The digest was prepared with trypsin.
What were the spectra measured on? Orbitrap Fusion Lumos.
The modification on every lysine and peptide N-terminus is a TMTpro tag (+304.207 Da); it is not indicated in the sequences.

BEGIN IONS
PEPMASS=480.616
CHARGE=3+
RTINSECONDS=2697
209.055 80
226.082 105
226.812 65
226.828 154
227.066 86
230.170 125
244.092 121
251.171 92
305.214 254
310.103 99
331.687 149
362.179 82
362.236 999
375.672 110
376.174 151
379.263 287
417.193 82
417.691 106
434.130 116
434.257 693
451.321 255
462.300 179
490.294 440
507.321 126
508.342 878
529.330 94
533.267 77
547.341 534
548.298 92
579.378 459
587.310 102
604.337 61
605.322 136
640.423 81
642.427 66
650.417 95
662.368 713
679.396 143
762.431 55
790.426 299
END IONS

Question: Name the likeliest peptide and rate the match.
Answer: EIDQAAGK
How sure: near certain, 99%

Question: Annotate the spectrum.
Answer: internal-DQ = 244.09, cleaved tag = 305.21, b1 = 434.26, y1 = 451.32, y2 = 508.34, b2-H2O = 529.33, b2 = 547.34, y3 = 579.38, y4 = 650.42, b3 = 662.37, a4 = 762.43, b4 = 790.43

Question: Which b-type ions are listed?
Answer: b1, b2, b3 and b4.

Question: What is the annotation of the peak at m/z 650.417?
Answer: m/z: 650.417 | Ion: y4 | Description: the last 4 residues (AAGK), charge 1+